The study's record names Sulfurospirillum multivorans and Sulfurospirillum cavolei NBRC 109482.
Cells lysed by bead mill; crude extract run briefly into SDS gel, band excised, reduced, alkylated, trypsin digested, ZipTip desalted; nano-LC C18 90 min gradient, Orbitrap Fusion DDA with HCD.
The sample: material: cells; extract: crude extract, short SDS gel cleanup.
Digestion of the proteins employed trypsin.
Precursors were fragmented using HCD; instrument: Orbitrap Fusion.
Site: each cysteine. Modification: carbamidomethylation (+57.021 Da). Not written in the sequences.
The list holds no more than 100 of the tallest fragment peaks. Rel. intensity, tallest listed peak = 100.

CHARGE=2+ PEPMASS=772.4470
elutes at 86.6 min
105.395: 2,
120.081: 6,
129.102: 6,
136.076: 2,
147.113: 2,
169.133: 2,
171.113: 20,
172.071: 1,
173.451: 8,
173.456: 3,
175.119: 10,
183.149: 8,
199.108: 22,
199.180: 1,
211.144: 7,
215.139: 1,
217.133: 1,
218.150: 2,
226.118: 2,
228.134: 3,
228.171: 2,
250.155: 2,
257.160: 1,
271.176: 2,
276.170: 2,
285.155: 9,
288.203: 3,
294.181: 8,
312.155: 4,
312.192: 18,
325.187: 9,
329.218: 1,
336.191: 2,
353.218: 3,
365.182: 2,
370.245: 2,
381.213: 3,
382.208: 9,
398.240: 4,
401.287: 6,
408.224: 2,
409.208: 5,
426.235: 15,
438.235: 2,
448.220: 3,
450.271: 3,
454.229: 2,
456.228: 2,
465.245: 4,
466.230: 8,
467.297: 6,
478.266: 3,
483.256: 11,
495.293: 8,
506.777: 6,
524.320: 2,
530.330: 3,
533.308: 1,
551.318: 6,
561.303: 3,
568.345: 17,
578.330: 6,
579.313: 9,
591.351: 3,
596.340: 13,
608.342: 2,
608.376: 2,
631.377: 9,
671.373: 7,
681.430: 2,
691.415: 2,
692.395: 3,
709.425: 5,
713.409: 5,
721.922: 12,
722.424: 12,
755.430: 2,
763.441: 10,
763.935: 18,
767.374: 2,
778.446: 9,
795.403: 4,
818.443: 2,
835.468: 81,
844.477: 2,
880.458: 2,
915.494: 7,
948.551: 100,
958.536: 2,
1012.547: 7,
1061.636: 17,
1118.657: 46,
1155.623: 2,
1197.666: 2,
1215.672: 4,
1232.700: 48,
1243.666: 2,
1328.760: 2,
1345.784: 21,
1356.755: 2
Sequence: TPLNGIIGFTELLR 0.99
Modified residues: none | Elemental formula: C71H118N18O20 | Theoretical neutral mass: 1542.8770 Da | Intensity explained: 83% | Cleavages seen: 13 of 13 | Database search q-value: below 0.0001
Assigned peaks: 948.551 y8, 835.468 y7, 1232.700 y11, 1118.657 y10, 199.108 b2, 1345.784 y12, 171.113 a2, 763.935 p-NH3^2, 312.192 b3, 1061.636 y9, 568.345 a6, 426.235 b4, 596.340 b6, 722.424 y13^2 iso1, 721.922 y13^2, 483.256 b5, 763.441 p-H2O^2, 175.119 y1, 579.313 b6-NH3, 631.377 y5, 778.446 y6, 285.155 int. LNG, 382.208 int. PLNG, 325.187 int. PLN, 183.149 int. PL-CO, 294.181 b3-H2O, 466.230 b5-NH3, 495.293 int. PLNGI, 211.144 int. PL, 578.330 b6-H2O, 401.287 y3, 120.081 Imm-F, 551.318 y10-NH3^2, 713.409 y13-NH3^2, 709.425 b7, 409.208 b4-NH3, 398.240 a4, 1215.672 y11-NH3, 465.245 b5-H2O, 228.134 int. LN, 288.203 y2, 530.330 y4, 692.395 b7-NH3, 1328.760 y12-NH3, 608.376 int. PLNGII, 681.430 a7, 408.224 b4-H2O, 691.415 b7-H2O, 818.443 y7-NH3, 271.176 y2-NH3, 608.342 y11-NH3^2, 172.071 int. NG